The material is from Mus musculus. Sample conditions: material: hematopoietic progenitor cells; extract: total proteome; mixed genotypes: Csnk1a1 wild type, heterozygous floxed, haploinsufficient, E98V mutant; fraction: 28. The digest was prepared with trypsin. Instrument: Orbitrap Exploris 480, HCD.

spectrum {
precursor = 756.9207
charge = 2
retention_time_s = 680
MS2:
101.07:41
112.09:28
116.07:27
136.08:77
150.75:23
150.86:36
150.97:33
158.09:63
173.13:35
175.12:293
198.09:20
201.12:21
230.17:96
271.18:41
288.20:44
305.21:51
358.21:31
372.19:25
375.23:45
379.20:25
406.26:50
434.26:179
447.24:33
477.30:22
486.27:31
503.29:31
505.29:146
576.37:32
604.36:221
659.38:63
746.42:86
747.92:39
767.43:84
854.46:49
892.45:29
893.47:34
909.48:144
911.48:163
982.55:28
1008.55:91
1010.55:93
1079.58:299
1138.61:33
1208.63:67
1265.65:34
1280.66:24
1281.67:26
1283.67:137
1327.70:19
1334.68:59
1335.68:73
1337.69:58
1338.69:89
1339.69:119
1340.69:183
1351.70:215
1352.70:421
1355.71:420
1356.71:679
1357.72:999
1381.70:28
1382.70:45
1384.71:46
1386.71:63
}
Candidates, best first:
1) (+304.21)-EAVYSGVQSLR, 99%
PTMs: a TMTpro tag on the N-terminus | Matched intensity: 39% | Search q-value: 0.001 | From protein: Zinc finger CCCH-type antiviral protein 1 (Zc3hav1, Q3UPF5) | Protein positions: 505-515 | Species: Mus musculus | Residues whose order the peaks leave open: none
Peak assignments: 101.07 = immonium Q | 112.09 = immonium R-NH3 | 136.08 = immonium Y | 158.09 = y1-NH3 | 175.12 = y1 | 271.18 = y2-NH3 | 288.20 = y2 | 305.21 = whole tag | 358.21 = y3-NH3 | 372.19 = internal SGVQ | 375.23 = y3 | 406.26 = a1 | 434.26 = b1 | 477.30 = a2 | 486.27 = y4-NH3 | 503.29 = y4 | 505.29 = b2 | 576.37 = a3 | 604.36 = b3 | 659.38 = y6 | 746.42 = y7 | 747.92 = prec-H2O²⁺ | 767.43 = b4 | 854.46 = b5 | 892.45 = y8-NH3 | 893.47 = b6-H2O | 909.48 = y8 | 911.48 = b6 | 982.55 = a7 | 1008.55 = y9 | 1010.55 = b7 | 1079.58 = y10 | 1138.61 = b8